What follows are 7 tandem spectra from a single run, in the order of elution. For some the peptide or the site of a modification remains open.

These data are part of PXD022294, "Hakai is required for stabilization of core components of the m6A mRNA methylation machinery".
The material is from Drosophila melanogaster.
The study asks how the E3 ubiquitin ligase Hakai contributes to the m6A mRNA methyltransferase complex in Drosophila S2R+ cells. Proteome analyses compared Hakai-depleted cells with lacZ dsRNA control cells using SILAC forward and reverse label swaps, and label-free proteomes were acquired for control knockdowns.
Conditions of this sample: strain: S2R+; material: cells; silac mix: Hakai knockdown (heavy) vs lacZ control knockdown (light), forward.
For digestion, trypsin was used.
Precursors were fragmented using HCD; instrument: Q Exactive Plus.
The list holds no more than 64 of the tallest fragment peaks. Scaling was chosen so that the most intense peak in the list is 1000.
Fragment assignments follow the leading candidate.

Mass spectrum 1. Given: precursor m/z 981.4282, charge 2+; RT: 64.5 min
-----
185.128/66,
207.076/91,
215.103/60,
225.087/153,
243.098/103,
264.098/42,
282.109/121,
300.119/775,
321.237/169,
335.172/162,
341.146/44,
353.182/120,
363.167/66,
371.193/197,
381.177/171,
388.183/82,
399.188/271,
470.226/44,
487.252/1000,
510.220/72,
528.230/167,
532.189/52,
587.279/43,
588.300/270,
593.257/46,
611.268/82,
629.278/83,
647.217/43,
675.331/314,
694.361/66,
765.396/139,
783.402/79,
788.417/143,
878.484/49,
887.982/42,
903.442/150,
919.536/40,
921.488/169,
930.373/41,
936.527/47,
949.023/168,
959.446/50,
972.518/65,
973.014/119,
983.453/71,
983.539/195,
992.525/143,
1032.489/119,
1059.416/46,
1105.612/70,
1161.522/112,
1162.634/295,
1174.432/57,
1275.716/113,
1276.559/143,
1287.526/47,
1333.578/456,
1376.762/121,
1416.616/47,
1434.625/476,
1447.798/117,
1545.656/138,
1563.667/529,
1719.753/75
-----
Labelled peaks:
487.252  y4+
588.300  y5+
675.331  y6+
788.417  y7+
903.442  y8+
1032.489  y9+
1161.522  y10+
1276.559  y11+
1333.578  y12+
1434.625  y13+
1563.667  y14+
1719.753  y16+
243.098  b2+
300.119  b3+
399.188  b4+
528.230  b5+
629.278  b6+
930.373  b9+
1059.416  b10+
1174.432  b11+
1287.526  b12+
470.226  y4-NH3+
1416.616  y13-H2O+
1545.656  y14-H2O+
225.087  b2-H2O+
282.109  b3-H2O+
381.177  b4-H2O+
510.220  b5-H2O+
611.268  b6-H2O+
215.103  a2+
371.193  a4+
341.146  internal-PNE
Interpretation: (+42.01)-EAGVETGDEEDLSTPNEK - speculative

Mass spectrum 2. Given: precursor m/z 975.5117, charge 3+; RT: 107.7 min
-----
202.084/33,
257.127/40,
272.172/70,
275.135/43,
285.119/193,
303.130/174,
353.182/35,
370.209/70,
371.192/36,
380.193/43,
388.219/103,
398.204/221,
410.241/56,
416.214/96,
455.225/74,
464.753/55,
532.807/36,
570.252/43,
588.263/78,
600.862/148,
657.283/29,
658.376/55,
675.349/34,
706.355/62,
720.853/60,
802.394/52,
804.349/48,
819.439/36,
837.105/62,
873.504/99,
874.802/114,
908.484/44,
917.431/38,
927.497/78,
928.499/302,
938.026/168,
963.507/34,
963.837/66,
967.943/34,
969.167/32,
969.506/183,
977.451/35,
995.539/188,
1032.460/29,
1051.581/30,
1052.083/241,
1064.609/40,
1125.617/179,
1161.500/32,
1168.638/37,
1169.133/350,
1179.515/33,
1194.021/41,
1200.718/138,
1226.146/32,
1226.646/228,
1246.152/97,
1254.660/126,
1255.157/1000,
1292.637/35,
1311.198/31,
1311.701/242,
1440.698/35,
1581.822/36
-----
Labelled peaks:
410.241  y3+
928.499  y8+
464.753  y8++
1064.609  y9+
532.807  y9++
1200.718  y10+
600.862  y10++
658.376  y11++
873.504  y15++
938.026  y16++
995.539  y17++
1052.083  y18++
1125.617  y19++
1169.133  y20++
1226.646  y21++
1255.157  y22++
1311.701  y23++
908.484  y24+++
927.497  y25+++
202.084  b3+
303.130  b4+
416.214  b5+
588.263  b7+
1179.515  b12+
1246.152  y22-H2O++
285.119  b4-H2O+
398.204  b5-H2O+
455.225  b6-H2O+
570.252  b7-H2O+
657.283  b8-H2O+
804.349  b9-H2O+
917.431  b10-H2O+
1032.460  b11-H2O+
1161.500  b12-H2O+
275.135  a4+
388.219  a5+
969.506  p-H2O+++
Interpretation: SGGTLGDSFLDEGFLLDK(+8.01)K(+8.01)PGVHQPQR(+10.01) - firm
Mods: a heavy SILAC label on K18, a heavy SILAC label on K19 and a heavy SILAC label on R27
Formula: C110[13C]18H200N28[15N]8O41
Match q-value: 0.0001
Species: Drosophila melanogaster
Order not fixed by the main ion series: S1-G2, G13-L16, P20-Q24, P25-R27

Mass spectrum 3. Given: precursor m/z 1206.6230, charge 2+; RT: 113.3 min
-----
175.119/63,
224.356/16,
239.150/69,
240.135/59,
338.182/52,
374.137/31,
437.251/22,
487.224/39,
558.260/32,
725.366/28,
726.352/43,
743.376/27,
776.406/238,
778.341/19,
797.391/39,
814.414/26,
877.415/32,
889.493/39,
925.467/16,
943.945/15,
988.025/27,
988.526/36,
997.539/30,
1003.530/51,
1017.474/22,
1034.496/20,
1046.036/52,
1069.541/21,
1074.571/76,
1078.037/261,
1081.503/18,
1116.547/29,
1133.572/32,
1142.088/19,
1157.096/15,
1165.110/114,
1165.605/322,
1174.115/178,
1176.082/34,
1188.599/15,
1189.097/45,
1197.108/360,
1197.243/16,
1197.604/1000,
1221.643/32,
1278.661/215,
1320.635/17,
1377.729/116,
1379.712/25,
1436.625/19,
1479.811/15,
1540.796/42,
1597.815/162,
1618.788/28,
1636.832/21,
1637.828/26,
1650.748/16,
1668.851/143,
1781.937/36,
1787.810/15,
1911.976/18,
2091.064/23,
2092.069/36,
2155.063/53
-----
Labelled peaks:
175.119  y1+
338.182  y2+
437.251  y3+
776.406  y6+
889.493  y7+
1003.530  y8+
1074.571  y9+
1221.643  y10+
1278.661  y11+
1377.729  y12+
1540.796  y13+
1597.815  y14+
1668.851  y15+
1781.937  y16+
2155.063  y19+
1078.037  y19++
1142.088  y20++
743.376  b6+
814.414  b7+
1034.496  b9+
1133.572  b10+
2091.064  y19-CH4SO+
1046.036  y19-CH4SO++
239.150  b2-H2O+
240.135  b2-NH3+
725.366  b6-H2O+
726.352  b6-NH3+
797.391  b7-NH3+
1017.474  b9-NH3+
1116.547  b10-NH3+
1320.635  b12-NH3+
1618.788  b15-NH3+
1174.115  p-CH4SO++
1197.108  p-H2O++
1197.604  p-NH3++
374.137  internal-PM(+15.99)E
487.224  internal-PM(+15.99)EI
558.260  internal-PM(+15.99)EIA
2092.069  y19-CH4SO+ 13C
Interpretation: QKPM(+15.99)EIAGYVGFANLPNQVYR selected as M+1 - firm
Mods: oxidation on M4
Formula: C109H167N29O31S
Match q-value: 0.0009
Species: Drosophila melanogaster
Order not fixed by the main ion series: P3-E5, P16-Q18

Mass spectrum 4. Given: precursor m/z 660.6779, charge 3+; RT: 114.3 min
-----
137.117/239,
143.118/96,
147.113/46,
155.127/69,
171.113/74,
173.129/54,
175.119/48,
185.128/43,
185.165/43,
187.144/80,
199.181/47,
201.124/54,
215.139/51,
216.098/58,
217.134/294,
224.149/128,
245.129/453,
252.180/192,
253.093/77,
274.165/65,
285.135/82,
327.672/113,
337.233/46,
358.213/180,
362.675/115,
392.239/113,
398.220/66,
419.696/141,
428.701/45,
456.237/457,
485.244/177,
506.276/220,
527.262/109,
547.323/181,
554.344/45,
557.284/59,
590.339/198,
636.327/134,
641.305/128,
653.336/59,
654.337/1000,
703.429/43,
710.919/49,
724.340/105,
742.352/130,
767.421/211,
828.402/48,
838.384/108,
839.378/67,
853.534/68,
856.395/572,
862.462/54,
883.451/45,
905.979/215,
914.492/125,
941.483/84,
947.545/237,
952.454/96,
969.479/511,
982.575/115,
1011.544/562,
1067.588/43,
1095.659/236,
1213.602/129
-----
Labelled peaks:
155.127  y1+
456.237  y4+
557.284  y5+
654.337  y6+
327.672  y6++
767.421  y7+
914.492  y8+
1011.544  y9+
506.276  y9++
285.135  b2+
398.220  b3+
527.262  b4+
641.305  b5+
742.352  b6+
856.395  b7+
428.701  b7++
969.479  b8+
485.244  b8++
1213.602  b10+
137.117  y1-H2O+
392.239  y4-CH4SO+
590.339  y6-CH4SO+
636.327  y6-H2O+
703.429  y7-CH4SO+
947.545  y9-CH4SO+
724.340  b6-H2O+
362.675  b6-H2O++
838.384  b7-H2O+
419.696  b7-H2O++
952.454  b8-NH3+
828.402  a7+
941.483  a8+
216.098  internal-NT
217.134  internal-PF-CO
245.129  internal-PF
358.213  internal-LPF
Interpretation: HFIENTNLPFLPTPM(+15.99)GK(+8.01) - firm
Mods: oxidation on M15 and a heavy SILAC label on K17
Formula: C85[13C]6H138N20[15N]2O25S
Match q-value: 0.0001
Species: Drosophila melanogaster
Order not fixed by the main ion series: H1-F2, P14-G16

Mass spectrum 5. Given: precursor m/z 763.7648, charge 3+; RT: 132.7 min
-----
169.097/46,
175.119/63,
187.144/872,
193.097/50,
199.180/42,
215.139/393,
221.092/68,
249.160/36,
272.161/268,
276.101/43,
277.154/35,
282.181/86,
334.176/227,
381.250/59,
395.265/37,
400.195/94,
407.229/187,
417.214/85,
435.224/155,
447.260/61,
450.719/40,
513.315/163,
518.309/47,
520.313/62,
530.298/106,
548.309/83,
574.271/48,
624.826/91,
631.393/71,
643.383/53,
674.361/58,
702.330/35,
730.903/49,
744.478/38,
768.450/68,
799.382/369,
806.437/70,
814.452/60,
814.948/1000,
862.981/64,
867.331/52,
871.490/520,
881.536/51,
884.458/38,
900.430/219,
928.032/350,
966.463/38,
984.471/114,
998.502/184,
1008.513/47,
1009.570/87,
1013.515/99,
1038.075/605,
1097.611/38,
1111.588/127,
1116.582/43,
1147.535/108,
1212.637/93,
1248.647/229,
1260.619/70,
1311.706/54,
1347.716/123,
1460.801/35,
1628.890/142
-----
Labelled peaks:
175.119  y1+
513.315  y4+
884.458  y7+
998.502  y8+
1111.588  y9+
1248.647  y10+
624.826  y10++
1347.716  y11+
674.361  y11++
1460.801  y12+
730.903  y12++
1628.890  y14+
814.948  y14++
871.490  y15++
928.032  y16++
1009.570  y17++
1038.075  y18++
215.139  b2+
272.161  b3+
435.224  b4+
548.309  b5+
806.437  y14-NH3++
862.981  y15-NH3++
417.214  b4-H2O+
530.298  b5-H2O+
643.383  b6-H2O+
187.144  a2+
407.229  a4+
520.313  a5+
169.097  internal-PA
193.097  internal-GY-CO
221.092  internal-GY
249.160  internal-YI-CO
277.154  internal-YI
282.181  internal-LPA
334.176  internal-LGY
381.250  internal-PAIV
395.265  internal-ILPA
447.260  internal-LGYI
518.309  internal-PAIVH
631.393  internal-PAIVHI
Interpretation: TLGYILPAIVHINNQ(+0.98)QPLQR - speculative; or TLGYILPAIVHINNQQ(+0.98)PLQR - speculative; or TLGYILPAIVHINN(+0.98)QQPLQR - speculative

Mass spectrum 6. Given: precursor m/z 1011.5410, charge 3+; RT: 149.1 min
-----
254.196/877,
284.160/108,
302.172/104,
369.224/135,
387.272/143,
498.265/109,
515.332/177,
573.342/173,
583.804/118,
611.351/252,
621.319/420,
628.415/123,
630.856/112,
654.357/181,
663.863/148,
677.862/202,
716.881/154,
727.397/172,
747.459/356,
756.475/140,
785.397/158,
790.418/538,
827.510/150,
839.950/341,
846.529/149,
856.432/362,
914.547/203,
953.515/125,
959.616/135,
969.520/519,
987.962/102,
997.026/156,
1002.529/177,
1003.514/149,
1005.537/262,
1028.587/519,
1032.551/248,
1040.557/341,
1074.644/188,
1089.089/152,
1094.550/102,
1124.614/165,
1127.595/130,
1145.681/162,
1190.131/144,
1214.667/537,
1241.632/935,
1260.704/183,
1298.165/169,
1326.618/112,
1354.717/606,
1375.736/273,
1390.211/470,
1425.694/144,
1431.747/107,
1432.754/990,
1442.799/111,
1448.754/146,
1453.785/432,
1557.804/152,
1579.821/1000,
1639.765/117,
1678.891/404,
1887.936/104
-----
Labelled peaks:
254.196  y2+
369.224  y3+
498.265  y4+
611.351  y5+
747.459  y6+
846.529  y7+
959.616  y8+
1074.644  y9+
1145.681  y10+
573.342  y10++
1260.704  y11+
630.856  y11++
1375.736  y12+
1432.754  y13+
716.881  y13++
1579.821  y14+
790.418  y14++
1678.891  y15+
839.950  y15++
953.515  y18++
997.026  y19++
1032.551  y20++
1089.089  y21++
1124.614  y22++
1190.131  y23++
1298.165  y25++
1448.754  y28++
654.357  b6+
785.397  b7+
856.432  b8+
969.520  b9+
1040.557  b10+
1127.595  b11+
1241.632  b13+
621.319  b13++
1354.717  b14+
677.862  b14++
1453.785  b15+
727.397  b15++
1887.936  b19+
1390.211  b27++
583.804  b12-H2O++
1005.537  p-H2O+++
284.160  internal-STL-H2O
302.172  internal-STL
Interpretation: K(+8.01)STLTDMAIASGGIVFGDDADLVK(+8.01)LEDVK(+8.01) - firm
Mods: a heavy SILAC label on K1, a heavy SILAC label on K24 and a heavy SILAC label on K29
Formula: C113[13C]18H218N26[15N]6O46S
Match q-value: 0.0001
Species: Drosophila melanogaster
Order not fixed by the main ion series: S2-L4, T5-D6, V28-K29

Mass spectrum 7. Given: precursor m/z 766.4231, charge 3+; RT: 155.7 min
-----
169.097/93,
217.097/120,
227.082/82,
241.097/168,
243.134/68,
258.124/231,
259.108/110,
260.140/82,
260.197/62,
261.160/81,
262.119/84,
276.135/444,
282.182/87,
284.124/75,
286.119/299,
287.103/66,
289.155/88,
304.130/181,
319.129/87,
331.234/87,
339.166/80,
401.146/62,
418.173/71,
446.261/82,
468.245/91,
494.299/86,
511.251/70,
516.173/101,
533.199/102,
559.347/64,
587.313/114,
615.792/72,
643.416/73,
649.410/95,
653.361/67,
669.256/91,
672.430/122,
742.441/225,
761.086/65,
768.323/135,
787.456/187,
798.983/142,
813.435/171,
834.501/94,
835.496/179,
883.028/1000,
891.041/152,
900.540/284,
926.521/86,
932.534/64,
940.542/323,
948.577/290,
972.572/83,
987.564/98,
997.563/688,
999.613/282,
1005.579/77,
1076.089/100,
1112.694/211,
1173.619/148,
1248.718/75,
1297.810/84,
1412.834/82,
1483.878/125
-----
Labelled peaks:
260.197  y2+
331.234  y3+
446.261  y4+
559.347  y5+
672.430  y6+
787.456  y7+
900.540  y8+
999.613  y9+
1112.694  y10+
1297.810  y12+
649.410  y12++
1412.834  y13+
1483.878  y14+
742.441  y14++
798.983  y15++
834.501  y16++
883.028  y17++
940.542  y18++
997.563  y19++
304.130  b2+
418.173  b3+
533.199  b4+
286.119  b2-H2O+
287.103  b2-NH3+
401.146  b3-NH3+
516.173  b4-NH3+
276.135  a2+
169.097  internal-PA
262.119  internal-FN
282.182  internal-PAI
284.124  internal-DPA
468.245  internal-PAIAD
Interpretation: (+42.01)-NFNDPAIADGKIVIDLIDAIK - tentative